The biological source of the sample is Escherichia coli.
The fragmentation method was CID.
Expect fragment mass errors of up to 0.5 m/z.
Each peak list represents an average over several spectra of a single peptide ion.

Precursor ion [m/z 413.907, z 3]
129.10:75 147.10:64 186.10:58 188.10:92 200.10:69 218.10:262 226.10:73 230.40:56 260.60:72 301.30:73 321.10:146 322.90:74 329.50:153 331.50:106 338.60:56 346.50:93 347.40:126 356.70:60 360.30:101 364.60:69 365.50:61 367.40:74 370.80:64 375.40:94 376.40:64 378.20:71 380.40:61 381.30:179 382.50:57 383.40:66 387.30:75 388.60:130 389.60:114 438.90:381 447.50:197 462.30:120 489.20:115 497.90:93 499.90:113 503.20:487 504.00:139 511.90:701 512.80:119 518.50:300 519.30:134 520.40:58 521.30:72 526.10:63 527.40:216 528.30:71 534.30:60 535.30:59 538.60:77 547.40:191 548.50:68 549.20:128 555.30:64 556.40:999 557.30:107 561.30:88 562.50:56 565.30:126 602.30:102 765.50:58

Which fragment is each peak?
[(147.10, "y1"), (218.10, "y2"), (347.40, "y3"), (462.30, "y4"), (561.30, "y5"), (499.90, "y9^2+"), (556.40, "y10^2+"), (447.50, "b8^2+"), (511.90, "b9^2+"), (380.40, "b3-H2O"), (331.50, "b6-H2O^2+"), (503.20, "b9-H2O^2+ or b9-NH3^2+"), (547.40, "b10^2+ or y10-H2O^2+")]

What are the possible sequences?
KLRPSPVDEAK
Reliability: 0.99

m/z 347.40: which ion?
That peak, m/z 347.40, is y3: the last 3 residues (EAK), charge 1+.

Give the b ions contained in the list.
b8 and b9.